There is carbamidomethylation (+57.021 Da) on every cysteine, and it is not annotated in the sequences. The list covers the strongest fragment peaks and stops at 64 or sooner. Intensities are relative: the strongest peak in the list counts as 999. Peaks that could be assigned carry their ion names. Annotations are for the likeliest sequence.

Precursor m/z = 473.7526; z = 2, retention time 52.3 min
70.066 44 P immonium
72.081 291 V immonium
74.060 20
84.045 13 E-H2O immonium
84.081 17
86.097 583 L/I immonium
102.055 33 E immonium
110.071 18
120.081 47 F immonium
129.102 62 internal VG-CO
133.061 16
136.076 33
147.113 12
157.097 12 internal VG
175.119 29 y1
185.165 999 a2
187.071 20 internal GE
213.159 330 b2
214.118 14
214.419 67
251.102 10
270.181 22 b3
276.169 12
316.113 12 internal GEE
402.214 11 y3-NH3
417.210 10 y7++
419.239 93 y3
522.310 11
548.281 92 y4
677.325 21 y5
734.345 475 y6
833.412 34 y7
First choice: LVGEEPFR (prob. 99%)
Modifications: none | Elemental formula: C43H67N11O13 | Monoisotopic mass: 945.4920 Da | Precursor mass error: -1.4 ppm | Matched intensity: 93% | Organism: Cryptococcus neoformans | Neutral mass: 945.491 Da | Order taken from the database: P6-F7

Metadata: Taxon: Cryptococcus neoformans VNI. The sample: strain: clinical isolate 2807 (VNI); material: cytoplasmic protein extract of yeast cells; medium: minimal medium. Proteins were proteolysed with trypsin. Spectrometer: Q Exactive HF.